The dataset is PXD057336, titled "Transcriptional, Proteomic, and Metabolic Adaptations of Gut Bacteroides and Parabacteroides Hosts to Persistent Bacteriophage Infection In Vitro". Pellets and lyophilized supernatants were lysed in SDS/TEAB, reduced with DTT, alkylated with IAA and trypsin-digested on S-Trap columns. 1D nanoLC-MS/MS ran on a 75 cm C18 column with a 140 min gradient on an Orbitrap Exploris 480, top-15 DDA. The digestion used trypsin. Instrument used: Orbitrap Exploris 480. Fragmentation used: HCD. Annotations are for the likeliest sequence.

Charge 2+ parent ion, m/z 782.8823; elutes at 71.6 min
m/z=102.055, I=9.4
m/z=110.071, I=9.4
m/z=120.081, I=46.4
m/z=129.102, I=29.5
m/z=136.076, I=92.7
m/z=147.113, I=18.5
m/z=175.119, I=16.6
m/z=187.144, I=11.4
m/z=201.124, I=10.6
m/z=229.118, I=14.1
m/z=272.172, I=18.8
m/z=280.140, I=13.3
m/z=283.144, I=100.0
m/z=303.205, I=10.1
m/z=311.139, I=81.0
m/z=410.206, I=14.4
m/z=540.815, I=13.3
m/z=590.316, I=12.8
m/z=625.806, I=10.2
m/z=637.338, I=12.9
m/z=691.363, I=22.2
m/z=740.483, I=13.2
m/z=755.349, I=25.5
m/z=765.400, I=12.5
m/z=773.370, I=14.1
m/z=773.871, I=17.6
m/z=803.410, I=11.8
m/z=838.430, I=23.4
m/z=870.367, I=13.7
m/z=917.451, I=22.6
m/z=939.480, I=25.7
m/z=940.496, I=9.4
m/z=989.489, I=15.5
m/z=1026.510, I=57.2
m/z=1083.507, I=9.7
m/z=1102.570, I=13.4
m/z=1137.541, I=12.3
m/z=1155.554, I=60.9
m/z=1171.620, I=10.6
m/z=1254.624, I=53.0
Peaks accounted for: 102.055 -> E immonium, 120.081 -> F immonium, 129.102 -> y_1-H2O, 136.076 -> Y immonium, 147.113 -> y_1, 201.124 -> internal VE-CO, 229.118 -> internal VE, 283.144 -> a_2, 303.205 -> y_3, 311.139 -> b_2, 410.206 -> b_3, 590.316 -> y_6, 691.363 -> y_7, 773.871 -> prec-H2O++, 838.430 -> y_8, 939.480 -> y_9, 1026.510 -> y_10, 1137.541 -> y_11-H2O, 1155.554 -> y_11, 1254.624 -> y_12
Proposed sequence: YFVESTFTTADGVK
How sure: 99%
Elemental formula: C72H105N15O24; Monoisotopic mass: 1563.7457 Da; Precursor mass error: +2.8 ppm; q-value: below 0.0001; Observed mass: 1563.750 Da; Stretches of unproven order: Y1-F2, T9-D11, G12-V13